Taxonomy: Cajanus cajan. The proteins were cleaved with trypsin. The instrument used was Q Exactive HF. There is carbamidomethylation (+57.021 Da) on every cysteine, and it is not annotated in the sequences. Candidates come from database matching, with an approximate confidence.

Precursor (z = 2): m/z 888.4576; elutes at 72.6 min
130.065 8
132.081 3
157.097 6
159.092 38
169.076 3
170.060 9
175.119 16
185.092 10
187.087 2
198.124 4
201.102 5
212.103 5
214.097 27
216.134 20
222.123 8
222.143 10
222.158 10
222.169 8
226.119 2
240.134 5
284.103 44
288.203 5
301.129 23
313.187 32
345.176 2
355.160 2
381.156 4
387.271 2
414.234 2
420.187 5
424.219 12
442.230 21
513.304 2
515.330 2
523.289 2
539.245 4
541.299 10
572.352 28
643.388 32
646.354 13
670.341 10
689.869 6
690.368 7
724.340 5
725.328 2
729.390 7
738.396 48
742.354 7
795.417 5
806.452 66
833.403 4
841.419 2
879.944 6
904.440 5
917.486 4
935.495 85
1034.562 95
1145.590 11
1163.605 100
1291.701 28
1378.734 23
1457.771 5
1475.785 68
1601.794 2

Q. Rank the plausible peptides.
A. WNPSKEVEYAGQVLR
How sure: 0.99

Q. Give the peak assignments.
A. 157.097 int. PS-CO | 159.092 imm(W) | 175.119 y1+ | 185.092 int. PS | 198.124 int. SK-H2O | 212.103 int. NP | 216.134 int. SK | 284.103 b2-NH3+ | 288.203 y2+ | 301.129 b2+ | 313.187 int. PSK | 345.176 int. SKE | 381.156 b3-NH3+ | 387.271 y3+ | 420.187 int. YAGQ | 442.230 int. PSKE | 515.330 y4+ | 541.299 int. PSKEV | 572.352 y5+ | 643.388 y6+ | 646.354 y11++ | 670.341 int. PSKEVE | 689.869 y12++ | 690.368 y12++ isotope | 724.340 b6-H2O+ | 725.328 b6-NH3+ | 729.390 y13-H2O++ | 738.396 y13++ | 742.354 b6+ | 795.417 y14++ | 806.452 y7+ | 841.419 b7+ | 879.944 precursor-NH3++ | 917.486 y8-H2O+ | 935.495 y8+ | 1034.562 y9+ | 1145.590 y10-H2O+ | 1163.605 y10+ | 1291.701 y11+ | 1378.734 y12+ | 1457.771 y13-H2O+ | 1475.785 y13+ | 1601.794 b14+